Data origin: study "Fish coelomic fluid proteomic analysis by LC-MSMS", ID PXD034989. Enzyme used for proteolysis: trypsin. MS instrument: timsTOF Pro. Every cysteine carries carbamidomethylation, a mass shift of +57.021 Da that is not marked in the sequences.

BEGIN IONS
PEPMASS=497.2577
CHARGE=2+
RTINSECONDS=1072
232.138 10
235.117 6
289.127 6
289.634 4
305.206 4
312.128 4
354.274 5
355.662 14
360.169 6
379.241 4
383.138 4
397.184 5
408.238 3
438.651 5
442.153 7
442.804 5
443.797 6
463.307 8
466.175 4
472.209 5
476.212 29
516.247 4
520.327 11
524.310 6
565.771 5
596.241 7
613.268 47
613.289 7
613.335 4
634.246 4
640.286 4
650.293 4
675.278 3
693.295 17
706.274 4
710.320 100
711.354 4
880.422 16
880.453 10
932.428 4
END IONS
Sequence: IGIPHEDGR [99%]
Modified residues: none
Calculated mass: 992.5039 Da
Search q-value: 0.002
Neutral mass: 992.501 Da
Order not shown by the fragments: G2-I3, E6-D7, G8-R9
What each peak is: 232.14 (y2); 235.12 (internal PH); 355.66 (y6++); 476.21 (y4); 596.24 (y5-NH3); 613.27 (y5); 693.30 (y6-NH3); 710.32 (y6); 880.42 (y8)